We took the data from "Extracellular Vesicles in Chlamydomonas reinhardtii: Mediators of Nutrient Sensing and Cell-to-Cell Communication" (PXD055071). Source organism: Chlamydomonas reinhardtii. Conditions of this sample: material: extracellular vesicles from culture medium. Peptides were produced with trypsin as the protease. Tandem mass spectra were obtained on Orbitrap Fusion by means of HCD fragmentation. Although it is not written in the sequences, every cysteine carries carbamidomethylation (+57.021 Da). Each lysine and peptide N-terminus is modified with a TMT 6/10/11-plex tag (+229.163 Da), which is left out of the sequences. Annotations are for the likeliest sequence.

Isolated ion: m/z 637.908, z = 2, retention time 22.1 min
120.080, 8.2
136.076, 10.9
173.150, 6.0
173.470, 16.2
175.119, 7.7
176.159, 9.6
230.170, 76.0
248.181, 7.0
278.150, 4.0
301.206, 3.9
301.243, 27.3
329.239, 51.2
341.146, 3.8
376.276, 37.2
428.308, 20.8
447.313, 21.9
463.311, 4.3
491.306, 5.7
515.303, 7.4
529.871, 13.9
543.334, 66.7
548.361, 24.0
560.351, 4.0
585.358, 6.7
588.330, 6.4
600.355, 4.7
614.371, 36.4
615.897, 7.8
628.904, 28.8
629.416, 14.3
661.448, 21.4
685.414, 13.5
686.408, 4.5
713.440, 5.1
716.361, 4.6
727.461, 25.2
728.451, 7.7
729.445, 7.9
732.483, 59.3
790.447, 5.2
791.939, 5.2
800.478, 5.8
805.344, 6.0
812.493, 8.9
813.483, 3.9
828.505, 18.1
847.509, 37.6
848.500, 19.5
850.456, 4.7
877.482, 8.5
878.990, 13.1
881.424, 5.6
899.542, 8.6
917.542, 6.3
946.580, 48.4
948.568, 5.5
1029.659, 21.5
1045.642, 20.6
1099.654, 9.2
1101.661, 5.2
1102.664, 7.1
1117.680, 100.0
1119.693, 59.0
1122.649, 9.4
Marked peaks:
- intact tag, 230.170
- a1, 301.243
- b1, 329.239
- y1, 376.276
- b2, 428.308
- y2, 447.313
- b3, 543.334
- y3, 548.361
- b4, 614.371
- prec-H2O²⁺, 628.904
- y4, 661.448
- b5, 727.461
- y5, 732.483
- b6, 828.505
- y6, 847.509
- b7, 899.542
- y7, 946.580
ID: VVDALTAK
Assignment confidence: very strong, 99%
Mods: only the fixed ones
Elemental formula: C52[13C]8H105N11[15N]2O16
Theoretical neutral mass: 1273.8011 Da
Protein: Uncharacterized protein (CHLRE_12g509750v5, A8IKI9)
Location: 379-386
Organism: Chlamydomonas reinhardtii
Neutral mass: 1273.801 Da
Order not shown by the fragments: none